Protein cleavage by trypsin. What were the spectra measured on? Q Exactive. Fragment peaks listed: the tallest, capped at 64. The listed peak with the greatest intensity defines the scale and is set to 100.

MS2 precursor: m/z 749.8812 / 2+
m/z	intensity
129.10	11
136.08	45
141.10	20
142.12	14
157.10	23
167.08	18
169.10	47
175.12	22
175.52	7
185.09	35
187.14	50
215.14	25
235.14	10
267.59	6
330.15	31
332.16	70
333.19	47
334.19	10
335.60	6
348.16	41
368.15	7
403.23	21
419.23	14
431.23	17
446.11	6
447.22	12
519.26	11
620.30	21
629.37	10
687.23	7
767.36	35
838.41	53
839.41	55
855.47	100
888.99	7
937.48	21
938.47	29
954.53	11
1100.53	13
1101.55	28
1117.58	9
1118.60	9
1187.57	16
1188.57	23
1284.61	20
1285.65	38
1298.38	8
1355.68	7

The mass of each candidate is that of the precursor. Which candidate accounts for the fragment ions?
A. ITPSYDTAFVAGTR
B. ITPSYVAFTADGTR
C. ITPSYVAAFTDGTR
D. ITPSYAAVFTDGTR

Candidate B.

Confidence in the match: 0.99
Fragment assignments:
839.41	y8 isotope
838.41	y8
187.14	a2
333.19	y3
136.08	Y immonium
348.16	PSY internal
767.36	y7
330.15	PSY-H2O internal
215.14	b2
1188.57	y11 isotope
175.12	y1
620.30	y6
937.48	y9
1284.61	y12
1187.57	y11
419.23	VAFT internal
1100.53	y10
447.22	PSYV internal
519.26	y5